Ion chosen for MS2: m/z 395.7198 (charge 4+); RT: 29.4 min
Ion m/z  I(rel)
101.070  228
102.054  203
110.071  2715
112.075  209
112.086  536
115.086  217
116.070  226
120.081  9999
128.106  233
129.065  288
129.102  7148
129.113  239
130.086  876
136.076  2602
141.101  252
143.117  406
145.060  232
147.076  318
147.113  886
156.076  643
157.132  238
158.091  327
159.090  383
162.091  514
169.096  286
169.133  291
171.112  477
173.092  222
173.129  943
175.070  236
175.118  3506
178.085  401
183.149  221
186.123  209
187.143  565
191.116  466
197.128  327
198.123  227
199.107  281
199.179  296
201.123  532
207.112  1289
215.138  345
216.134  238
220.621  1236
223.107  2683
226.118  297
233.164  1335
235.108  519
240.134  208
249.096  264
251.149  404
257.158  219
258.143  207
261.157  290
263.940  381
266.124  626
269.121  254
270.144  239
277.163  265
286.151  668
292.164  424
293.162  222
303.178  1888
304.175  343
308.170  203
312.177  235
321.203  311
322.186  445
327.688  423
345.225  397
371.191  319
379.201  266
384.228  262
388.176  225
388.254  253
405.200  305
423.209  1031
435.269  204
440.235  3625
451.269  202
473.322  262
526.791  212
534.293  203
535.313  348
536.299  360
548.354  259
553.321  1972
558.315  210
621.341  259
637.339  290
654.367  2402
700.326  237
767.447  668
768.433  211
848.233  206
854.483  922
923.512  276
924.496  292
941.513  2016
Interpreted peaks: 175.118: y1 +R, 303.178: y2 +Q, 440.235: y3 +H, 220.621: y3^2+, 553.321: y4 +I, 277.163: y4^2+, 654.367: y5 +T, 327.688: y5^2+, 767.447: y6 +L, 384.228: y6^2+, 854.483: y7 +S, 941.513: y8 +S, 535.313: y9^2+ +K, 261.157: b2 +LF, 158.091: y1-NH3, 286.151: y2-NH3, 423.209: y3-NH3, 536.299: y4-NH3, 637.339: y5-NH3, 923.512: y8-H2O, 924.496: y8-NH3, 526.791: y9-NH3^2+, 621.341: b5-H2O, 233.164: a2, 147.076: int(SS-CO), 173.129: int(SL-CO), 175.070: int(SS), 187.143: int(LT-CO), 197.128: int(LT-H2O), 198.123: int(KS-H2O), 201.123: int(SL), 207.112: int(FS-CO), 215.138: int(LT), 216.134: int(KS), 235.108: int(FS), 251.149: int(IH), 266.124: int(HQ), 292.164: int(YK), 101.070: Imm-Q, 110.071: Imm-H, 112.086: Imm-R-NH3, 120.081: Imm-F, 129.113: Imm-R, 136.076: Imm-Y
Likeliest peptide: LFSYKSSLTIHQR
Posterior probability: 99%
Alternative assignments: -
PTMs: none; Formula: C72H114N20O20; Monoisotopic mass: 1578.8518 Da; Mass error: -1.1 ppm; Intensity explained: 65%; Backbone bonds with an ion: 10 of 12; Order not shown by the fragments: L1-F2, S3-Y4

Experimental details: Sample conditions: run type: standard. Which fragmentation method? HCD. The sample consists of synthetic peptides.